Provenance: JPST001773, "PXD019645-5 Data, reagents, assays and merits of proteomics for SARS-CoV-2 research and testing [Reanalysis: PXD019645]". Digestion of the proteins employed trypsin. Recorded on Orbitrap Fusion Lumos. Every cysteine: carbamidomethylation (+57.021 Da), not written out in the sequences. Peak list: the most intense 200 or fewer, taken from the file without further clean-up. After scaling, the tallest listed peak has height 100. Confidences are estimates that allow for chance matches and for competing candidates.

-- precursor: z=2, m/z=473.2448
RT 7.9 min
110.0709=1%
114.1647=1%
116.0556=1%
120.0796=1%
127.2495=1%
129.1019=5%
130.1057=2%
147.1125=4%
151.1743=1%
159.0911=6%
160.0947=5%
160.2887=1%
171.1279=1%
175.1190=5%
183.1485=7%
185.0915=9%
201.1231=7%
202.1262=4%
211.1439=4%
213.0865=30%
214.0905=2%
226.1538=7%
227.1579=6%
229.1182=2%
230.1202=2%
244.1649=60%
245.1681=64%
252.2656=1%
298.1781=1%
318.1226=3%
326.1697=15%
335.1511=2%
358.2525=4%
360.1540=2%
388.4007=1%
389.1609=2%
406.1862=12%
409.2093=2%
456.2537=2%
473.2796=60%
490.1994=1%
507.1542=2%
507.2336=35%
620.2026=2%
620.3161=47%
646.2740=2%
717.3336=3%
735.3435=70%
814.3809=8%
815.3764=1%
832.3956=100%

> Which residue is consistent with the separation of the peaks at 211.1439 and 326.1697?
That is a gap of 115.0258, so it matches aspartate (D) (residue mass 115.0269).

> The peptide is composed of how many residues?
Residues: 8.

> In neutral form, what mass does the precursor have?
In daltons, 944.475, from (m/z − 1.00728) × 2.

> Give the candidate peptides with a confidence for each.
LPDLTACR
Est. probability: 0.99

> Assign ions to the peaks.
175.1190 is y1; 335.1511 is y2; 406.1862 is y3; 507.2336 is y4; 620.3161 is y5; 735.3435 is y6; 832.3956 is y7; 211.1439 is b2; 326.1697 is b3; 318.1226 is y2-NH3; 389.1609 is y3-NH3; 717.3336 is y6-H2O; 814.3809 is y7-H2O; 183.1485 is a2; 298.1781 is a3; 185.0915 is internal PD-CO; 201.1231 is internal DL-CO; 213.0865 is internal PD; 229.1182 is internal DL; 214.0905 is internal PD M+1

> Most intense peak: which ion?
The annotation at m/z 832.3956 is y7, which stands for the last 7 residues (PDLTACR), charge 1+.